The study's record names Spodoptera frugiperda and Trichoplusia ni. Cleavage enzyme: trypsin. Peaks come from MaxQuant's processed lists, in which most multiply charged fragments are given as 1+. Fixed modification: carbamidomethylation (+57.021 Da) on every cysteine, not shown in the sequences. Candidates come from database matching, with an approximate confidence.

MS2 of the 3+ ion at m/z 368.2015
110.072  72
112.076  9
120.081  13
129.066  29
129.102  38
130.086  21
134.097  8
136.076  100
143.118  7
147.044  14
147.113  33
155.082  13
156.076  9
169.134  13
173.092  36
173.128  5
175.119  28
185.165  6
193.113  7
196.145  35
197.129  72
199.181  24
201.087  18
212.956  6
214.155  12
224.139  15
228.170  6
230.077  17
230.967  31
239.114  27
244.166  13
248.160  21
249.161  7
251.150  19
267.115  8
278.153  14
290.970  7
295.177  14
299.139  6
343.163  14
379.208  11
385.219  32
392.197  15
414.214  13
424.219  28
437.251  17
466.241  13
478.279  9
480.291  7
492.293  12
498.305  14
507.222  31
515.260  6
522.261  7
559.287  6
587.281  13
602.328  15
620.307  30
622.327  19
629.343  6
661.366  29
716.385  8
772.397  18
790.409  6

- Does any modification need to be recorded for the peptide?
  No.

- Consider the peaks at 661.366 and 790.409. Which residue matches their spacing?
  The gap equals 129.043 and corresponds to glutamate (E), which has a residue mass of 129.043.

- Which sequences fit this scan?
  {"QIAEYLHTK": "99%"}

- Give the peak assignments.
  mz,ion
110.072,imm H
129.102,y1-H2O
130.086,y1-NH3
136.076,imm Y
147.113,y1
193.113,y3++
214.155,a2
224.139,b2-H2O
248.160,y2
295.177,b3-H2O
385.219,y3
414.214,internal YLH
424.219,b4-H2O
480.291,y4-H2O
498.305,y4
515.260,internal YLHT
587.281,b5-H2O
661.366,y5
772.397,y6-H2O
790.409,y6

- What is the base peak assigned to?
  The identity of the m/z 136.076 peak is imm Y: the immonium ion of tyrosine.

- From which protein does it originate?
  Nucleolar protein 56 (LOC118270631, A0A9R0D6V7, Spodoptera frugiperda), residues 282 to 290; it is shared, with other genes numbering 2.